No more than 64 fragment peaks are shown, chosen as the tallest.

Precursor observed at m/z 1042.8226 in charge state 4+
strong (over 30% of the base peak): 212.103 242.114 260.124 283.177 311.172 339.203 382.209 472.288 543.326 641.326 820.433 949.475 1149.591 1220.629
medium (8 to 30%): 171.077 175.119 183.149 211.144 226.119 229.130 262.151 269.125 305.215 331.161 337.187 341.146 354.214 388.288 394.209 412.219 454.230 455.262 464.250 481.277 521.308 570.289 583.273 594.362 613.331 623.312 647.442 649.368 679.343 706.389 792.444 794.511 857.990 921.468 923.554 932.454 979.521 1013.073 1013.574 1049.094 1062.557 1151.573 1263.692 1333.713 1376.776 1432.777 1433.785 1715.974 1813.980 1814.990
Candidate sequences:
#1 TSAAPGGVPLQPQDLEFTK(+304.21)LPNGLVIASLENYAPLSR	99%
PTMs: a TMTpro tag on K19
Formula: C182[13C]7H304N46[15N]2O57
Calculated mass: 4167.2540 Da
Precursor error: +1.7 ppm
Explained intensity: 79%
Cleavages seen: 17 of 36
Organism: Mus musculus
Measured neutral mass: 4167.261 Da
Peak assignments: y1 +R = 175.119, y2 +S = 262.151, y4 +PL = 472.288, y5 +A = 543.326, y6 +Y = 706.389, y7 +N = 820.433, y8 +E = 949.475, y9 +L = 1062.557, y10 +S = 1149.591, y11 +A = 1220.629, y12 +I = 1333.713, y13 +V = 1432.777, y17 = 1813.980, b3 +TSA = 260.124, b4 +A = 331.161, b8 = 641.326, b11 +PLQ = 979.521, y4-NH3 = 455.262, y8-NH3 = 932.454, b2-H2O = 171.077, b3-H2O = 242.114, b8-H2O = 623.312, a8 = 613.331, PL-CO internal = 183.149, PL internal = 211.144, PN internal = 212.103, QP internal = 226.119, PNG internal = 269.125, PGGV internal = 311.172, PLQ internal = 339.203, PQD internal = 341.146, LPNG internal = 382.209, PQDL internal = 454.230, PNGLV internal = 481.277, PGGVPL internal = 521.308, PQDLE internal = 583.273, PNGLVI internal = 594.362, TK(+304.21)L internal = 647.442, PLQPQD internal = 679.343, FTK(+304.21)L internal = 794.511, whole tag = 305.215, y13 iso1 = 1433.785, y17 iso1 = 1814.990

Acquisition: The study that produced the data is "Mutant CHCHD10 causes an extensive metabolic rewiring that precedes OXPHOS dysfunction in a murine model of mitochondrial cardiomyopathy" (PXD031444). The analysed material came from Mus musculus. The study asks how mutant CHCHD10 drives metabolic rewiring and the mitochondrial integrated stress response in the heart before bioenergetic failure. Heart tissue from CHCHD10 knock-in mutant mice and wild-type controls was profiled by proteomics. The protease used was trypsin. The instrument was Orbitrap Fusion Lumos, and the fragmentation method was HCD.